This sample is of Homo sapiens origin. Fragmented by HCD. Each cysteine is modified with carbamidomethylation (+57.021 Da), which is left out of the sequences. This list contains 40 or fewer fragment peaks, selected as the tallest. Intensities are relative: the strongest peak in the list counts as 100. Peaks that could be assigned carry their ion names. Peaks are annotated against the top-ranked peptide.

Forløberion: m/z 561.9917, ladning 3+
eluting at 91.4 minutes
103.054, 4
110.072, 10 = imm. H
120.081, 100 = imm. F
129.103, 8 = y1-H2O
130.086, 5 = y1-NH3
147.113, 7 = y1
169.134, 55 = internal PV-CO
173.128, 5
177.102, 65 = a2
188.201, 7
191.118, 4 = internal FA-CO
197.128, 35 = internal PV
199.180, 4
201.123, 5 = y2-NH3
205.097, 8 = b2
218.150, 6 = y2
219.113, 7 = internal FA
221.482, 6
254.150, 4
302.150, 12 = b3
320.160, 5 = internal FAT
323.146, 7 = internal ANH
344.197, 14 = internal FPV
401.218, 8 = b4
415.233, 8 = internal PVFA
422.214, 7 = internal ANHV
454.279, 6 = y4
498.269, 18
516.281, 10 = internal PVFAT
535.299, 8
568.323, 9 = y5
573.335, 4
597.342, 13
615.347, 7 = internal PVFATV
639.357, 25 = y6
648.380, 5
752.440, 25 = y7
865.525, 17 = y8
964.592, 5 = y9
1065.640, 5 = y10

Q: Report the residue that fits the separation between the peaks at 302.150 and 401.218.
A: For a gap of 99.068, the match is valine (V), with residue mass 99.068.

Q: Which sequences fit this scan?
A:
1. GFPVFATVILANHVAK (very strong)

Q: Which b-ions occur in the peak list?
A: b2, b3 and b4.

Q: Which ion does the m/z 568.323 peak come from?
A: Ion: y5. m/z: 568.323. Corresponds to the last 5 residues (NHVAK), charge 1+.